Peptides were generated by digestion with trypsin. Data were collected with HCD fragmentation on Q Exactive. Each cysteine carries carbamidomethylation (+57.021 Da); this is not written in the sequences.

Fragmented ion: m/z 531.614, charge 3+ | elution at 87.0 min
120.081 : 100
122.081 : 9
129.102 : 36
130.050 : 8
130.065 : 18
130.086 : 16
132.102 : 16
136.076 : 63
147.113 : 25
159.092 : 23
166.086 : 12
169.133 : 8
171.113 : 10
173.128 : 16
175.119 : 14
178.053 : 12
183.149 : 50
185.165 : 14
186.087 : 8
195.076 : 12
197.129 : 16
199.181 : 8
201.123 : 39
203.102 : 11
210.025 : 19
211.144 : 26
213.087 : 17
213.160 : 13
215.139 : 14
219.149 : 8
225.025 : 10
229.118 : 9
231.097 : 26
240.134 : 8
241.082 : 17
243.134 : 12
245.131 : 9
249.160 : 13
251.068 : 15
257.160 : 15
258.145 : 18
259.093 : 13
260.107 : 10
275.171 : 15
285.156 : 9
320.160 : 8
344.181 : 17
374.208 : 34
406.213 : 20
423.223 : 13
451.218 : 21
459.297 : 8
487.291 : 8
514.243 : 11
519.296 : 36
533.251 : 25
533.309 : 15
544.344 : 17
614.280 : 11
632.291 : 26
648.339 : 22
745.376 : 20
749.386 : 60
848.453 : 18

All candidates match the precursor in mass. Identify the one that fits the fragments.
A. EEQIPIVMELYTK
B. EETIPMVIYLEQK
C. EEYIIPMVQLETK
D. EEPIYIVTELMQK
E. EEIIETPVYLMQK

Result: D, EEPIYIVTELMQK. The b and y ion matches total 2 for A, 3 for B, 4 for C, 10 for D and 5 for E.

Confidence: 99%
Interpreted peaks:
147.113: y1
275.171: y2
406.213: y3
519.296: y4
648.339: y5
749.386: y6
848.453: y7
259.093: b2
632.291: b5
745.376: b6
129.102: y1-H2O
130.086: y1-NH3
257.160: y2-H2O
258.145: y2-NH3
241.082: b2-H2O
451.218: b4-H2O
614.280: b5-H2O
231.097: a2
344.181: internal-TEL
374.208: internal-PIY
487.291: internal-PIYI
136.076: immonium Y